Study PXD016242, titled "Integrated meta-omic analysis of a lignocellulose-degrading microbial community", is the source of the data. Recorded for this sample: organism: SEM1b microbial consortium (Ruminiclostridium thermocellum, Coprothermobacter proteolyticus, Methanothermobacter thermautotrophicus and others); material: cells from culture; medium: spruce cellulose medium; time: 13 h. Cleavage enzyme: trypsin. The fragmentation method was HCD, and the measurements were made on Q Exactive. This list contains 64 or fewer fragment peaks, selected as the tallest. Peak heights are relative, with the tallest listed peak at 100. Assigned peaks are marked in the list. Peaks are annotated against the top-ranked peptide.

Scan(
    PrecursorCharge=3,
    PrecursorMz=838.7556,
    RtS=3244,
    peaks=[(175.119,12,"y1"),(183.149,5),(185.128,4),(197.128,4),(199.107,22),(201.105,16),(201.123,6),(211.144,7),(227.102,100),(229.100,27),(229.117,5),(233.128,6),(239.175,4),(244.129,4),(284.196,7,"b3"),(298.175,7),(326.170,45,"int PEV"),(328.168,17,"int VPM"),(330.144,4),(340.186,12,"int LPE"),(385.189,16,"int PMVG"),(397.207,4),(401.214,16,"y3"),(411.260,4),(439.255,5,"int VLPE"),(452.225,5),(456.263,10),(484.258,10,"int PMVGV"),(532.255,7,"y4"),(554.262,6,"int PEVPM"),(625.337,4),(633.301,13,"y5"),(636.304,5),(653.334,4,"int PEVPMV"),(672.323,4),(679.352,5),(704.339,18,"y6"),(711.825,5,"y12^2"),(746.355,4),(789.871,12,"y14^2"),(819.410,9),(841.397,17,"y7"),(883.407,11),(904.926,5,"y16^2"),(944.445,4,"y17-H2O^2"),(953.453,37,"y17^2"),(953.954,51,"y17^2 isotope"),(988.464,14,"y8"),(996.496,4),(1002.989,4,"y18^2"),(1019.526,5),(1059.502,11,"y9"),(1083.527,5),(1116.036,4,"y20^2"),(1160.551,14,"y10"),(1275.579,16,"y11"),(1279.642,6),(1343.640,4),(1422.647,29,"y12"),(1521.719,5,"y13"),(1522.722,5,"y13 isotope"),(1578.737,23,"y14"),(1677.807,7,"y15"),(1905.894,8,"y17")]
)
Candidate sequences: {"AVLPEVPMVGVFDTAFHATMPER": "firm"}
Modified residues: none | Calculated monoisotopic mass: 2513.2447 Da | Mass error: +0.1 ppm | Backbone bonds with an ion: 18 of 22 | Protein: Acetate kinase (ackA, B5Y7W0) | Protein positions: 136-158 | Protein's organism: Coprothermobacter proteolyticus